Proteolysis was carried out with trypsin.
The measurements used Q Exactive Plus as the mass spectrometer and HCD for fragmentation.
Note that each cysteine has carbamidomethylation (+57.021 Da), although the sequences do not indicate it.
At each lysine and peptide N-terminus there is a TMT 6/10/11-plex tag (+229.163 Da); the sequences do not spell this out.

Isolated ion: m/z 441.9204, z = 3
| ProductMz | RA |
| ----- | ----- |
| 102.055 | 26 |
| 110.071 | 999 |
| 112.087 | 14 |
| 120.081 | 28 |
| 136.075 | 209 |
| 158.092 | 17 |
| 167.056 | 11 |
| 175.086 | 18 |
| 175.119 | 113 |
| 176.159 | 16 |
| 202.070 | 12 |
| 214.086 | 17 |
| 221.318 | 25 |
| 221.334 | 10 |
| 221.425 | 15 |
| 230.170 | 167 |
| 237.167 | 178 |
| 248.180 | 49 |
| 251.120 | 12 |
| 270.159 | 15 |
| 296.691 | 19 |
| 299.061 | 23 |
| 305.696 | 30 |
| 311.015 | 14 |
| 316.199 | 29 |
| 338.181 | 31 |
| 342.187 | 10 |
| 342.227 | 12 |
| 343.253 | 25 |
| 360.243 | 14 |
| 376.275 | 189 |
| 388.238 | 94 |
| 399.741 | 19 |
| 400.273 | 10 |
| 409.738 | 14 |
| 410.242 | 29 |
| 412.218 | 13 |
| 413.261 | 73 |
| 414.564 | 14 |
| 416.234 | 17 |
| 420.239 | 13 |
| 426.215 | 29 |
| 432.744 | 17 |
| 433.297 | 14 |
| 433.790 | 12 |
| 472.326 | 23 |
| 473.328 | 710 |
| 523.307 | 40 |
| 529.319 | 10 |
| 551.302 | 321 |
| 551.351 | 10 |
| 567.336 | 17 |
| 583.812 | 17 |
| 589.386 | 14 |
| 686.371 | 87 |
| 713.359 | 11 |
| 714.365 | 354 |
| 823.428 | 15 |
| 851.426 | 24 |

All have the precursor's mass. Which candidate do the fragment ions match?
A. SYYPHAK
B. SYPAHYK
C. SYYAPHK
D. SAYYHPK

Answer: D
Matching the b and y ions to the spectrum gives 1 for A, 1 for B, 3 for C and 9 for D.

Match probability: 0.95
Peak identities:
m/z 110.071: immonium H
m/z 473.328: y2
m/z 714.365: b4
m/z 551.302: b3
m/z 136.075: immonium Y
m/z 376.275: y1
m/z 237.167: y2 2+
m/z 230.170: tag ion
m/z 388.238: b2
m/z 686.371: a4
m/z 523.307: a3
m/z 305.696: y3 2+
m/z 426.215: b5 2+
m/z 851.426: b5
m/z 823.428: a5
m/z 360.243: a2